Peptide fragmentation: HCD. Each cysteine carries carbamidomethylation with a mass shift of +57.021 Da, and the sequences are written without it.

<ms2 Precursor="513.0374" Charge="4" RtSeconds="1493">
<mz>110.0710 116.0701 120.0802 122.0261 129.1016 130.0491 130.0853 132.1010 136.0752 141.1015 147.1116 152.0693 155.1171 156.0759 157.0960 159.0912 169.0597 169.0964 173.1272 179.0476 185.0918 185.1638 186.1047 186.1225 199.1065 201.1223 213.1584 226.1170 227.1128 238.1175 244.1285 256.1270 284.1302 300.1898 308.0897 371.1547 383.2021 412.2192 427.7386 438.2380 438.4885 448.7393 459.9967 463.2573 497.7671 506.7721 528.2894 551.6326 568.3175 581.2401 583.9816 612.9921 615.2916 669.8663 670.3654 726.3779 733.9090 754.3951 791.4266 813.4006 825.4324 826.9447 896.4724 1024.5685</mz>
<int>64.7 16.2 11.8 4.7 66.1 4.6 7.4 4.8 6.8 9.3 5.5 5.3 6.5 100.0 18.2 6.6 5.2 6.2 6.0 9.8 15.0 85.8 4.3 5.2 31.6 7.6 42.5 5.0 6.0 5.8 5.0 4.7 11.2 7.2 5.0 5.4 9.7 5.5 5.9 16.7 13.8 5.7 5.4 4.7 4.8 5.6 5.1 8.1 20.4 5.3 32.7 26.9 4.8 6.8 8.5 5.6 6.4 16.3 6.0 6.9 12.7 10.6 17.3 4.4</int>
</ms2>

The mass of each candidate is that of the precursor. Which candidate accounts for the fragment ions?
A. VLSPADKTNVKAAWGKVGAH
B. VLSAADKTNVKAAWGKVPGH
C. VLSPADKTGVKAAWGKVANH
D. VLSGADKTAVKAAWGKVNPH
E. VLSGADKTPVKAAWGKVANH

Best fit: A
Compare the matched b and y ions: 19 for A, 5 for B, 11 for C, 5 for D and 6 for E.

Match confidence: confident, 99%
Identified fragments:
| m/z | ion |
|---|---|
| 156.0759 | y1 |
| 185.1638 | a2 |
| 129.1016 | VG-CO internal |
| 110.0710 | Imm-H |
| 213.1584 | b2 |
| 583.9816 | y17+++ |
| 612.9921 | y18+++ |
| 568.3175 | y6 |
| 157.0960 | VG internal |
| 896.4724 | y9 |
| 438.2380 | y17++++ |
| 754.3951 | y7 |
| 185.0918 | SP internal |
| 438.4885 | y17++++ isotope |
| 825.4324 | y8 |
| 284.1302 | y3 |
| 826.9447 | y16++ |
| 383.2021 | y4 |
| 141.1015 | PA-CO internal |
| 670.3654 | y13++ isotope |
| 551.6326 | y16+++ |
| 201.1223 | LS internal |
| 300.1898 | b3 |
| 669.8663 | y13++ |
| 159.0912 | Imm-W |
| 733.9090 | y14++ |
| 169.0964 | PA internal |
| 173.1272 | LS-CO internal |
| 791.4266 | y15++ |
| 227.1128 | y2 |
| 238.1175 | SPA-H2O internal |
| 448.7393 | y9++ |
| 412.2192 | PADK internal |
| 459.9967 | y18++++ |
| 371.1547 | SPAD internal |
| 186.1225 | GK internal |
| 244.1285 | DK internal |
| 256.1270 | SPA internal |
| 1024.5685 | y10 |